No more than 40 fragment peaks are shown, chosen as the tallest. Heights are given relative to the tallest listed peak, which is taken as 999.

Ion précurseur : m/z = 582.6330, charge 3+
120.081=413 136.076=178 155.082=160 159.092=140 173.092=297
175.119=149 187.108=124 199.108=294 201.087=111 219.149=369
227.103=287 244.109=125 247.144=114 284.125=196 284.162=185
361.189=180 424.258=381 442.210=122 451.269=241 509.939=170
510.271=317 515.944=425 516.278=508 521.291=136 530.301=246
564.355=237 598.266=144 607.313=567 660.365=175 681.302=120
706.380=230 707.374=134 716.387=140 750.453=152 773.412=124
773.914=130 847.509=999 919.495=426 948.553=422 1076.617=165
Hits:
1. EAPEGWQTPK[+58.0055]IYLR 75%
Observed mass: 1744.877 Da
Peak identities:
120.081=413(?) 136.076=178(imm(Y)) 155.082=160(?) 159.092=140(imm(W)) 173.092=297(a2+)
175.119=149(y1+) 187.108=124(?) 199.108=294(internal-TP) 201.087=111(b2+) 219.149=369(?)
227.103=287(internal-PE) 244.109=125(internal-GW) 247.144=114(?) 284.125=196(internal-PEG) 284.162=185(internal-PK[+58.0055])
361.189=180(?) 424.258=381(y6++) 442.210=122(?) 451.269=241(y3+) 509.939=170(?)
510.271=317(?) 515.944=425(y12+++) 516.278=508(y12+++ isotope) 521.291=136(?) 530.301=246(y8-NH3++)
564.355=237(y4+) 598.266=144(internal-PEGWQ) 607.313=567(?) 660.365=175(y10++) 681.302=120(?)
706.380=230(?) 707.374=134(?) 716.387=140(?) 750.453=152(y5+) 773.412=124(y12++)
773.914=130(y12++ isotope) 847.509=999(y6+) 919.495=426(?) 948.553=422(y7+) 1076.617=165(y8+)

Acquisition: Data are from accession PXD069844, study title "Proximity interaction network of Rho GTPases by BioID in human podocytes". The sample was sourced from Homo sapiens. Experimental condition: material: immortalized podocytes, streptavidin pulldown; treatment: BioID bait Cdc42; genotype: wild type. Proteolysis: trypsin. Spectra from Orbitrap Fusion.